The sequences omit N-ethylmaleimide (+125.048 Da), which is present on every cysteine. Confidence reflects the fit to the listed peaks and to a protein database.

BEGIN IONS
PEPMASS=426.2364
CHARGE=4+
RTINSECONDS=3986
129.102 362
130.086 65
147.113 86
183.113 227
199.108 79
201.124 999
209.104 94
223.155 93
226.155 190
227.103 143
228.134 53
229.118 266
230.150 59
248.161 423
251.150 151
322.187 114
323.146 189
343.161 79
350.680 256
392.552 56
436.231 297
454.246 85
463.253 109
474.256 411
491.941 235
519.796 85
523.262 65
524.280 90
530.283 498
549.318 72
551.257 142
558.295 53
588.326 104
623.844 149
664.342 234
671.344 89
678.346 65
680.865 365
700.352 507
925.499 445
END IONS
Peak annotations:
y1 +K 147.113
y2 +T 248.161
y4 +PE 474.256
y6 +PE 700.352
y6 2+ 350.680
y8 +PK 925.499
y8 2+ 463.253
y9 2+ +I 519.796
y10 2+ +H 588.326
y10 3+ 392.552
y11 2+ +A 623.844
y12 2+ +N 680.865
y12 3+ 454.246
y13 3+ +L 491.941
y14 3+ +D 530.283
b2 +LD 229.118
b6 664.342
y1-H2O 129.102
y1-NH3 130.086
y2-H2O 230.150
a2 201.124
int PE-CO 199.108
int AH 209.104
int HI-CO 223.155
int PK 226.155
int PE 227.103
int LN 228.134
int HI 251.150
int AHI 322.187
int NAH 323.146
int DLN 343.161
int LNAH 436.231
int PKPEPE 678.346
ID: LDLNAHIPKPEPETK [0.99]
PTMs: none; Formula: C76H124N20O24; Calculated monoisotopic mass: 1700.9097 Da; Error: +4.0 ppm; Explained intensity: 91%; Precursor neutral mass: 1700.916 Da

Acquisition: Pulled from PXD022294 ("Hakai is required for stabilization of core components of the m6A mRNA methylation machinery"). This one is from Drosophila melanogaster. Conditions of this sample: strain: S2R+; material: cells; silac mix: Hakai knockdown (heavy) vs lacZ control knockdown (light), forward. For digestion, trypsin was used. Fragmentation: HCD; instrument: Q Exactive Plus.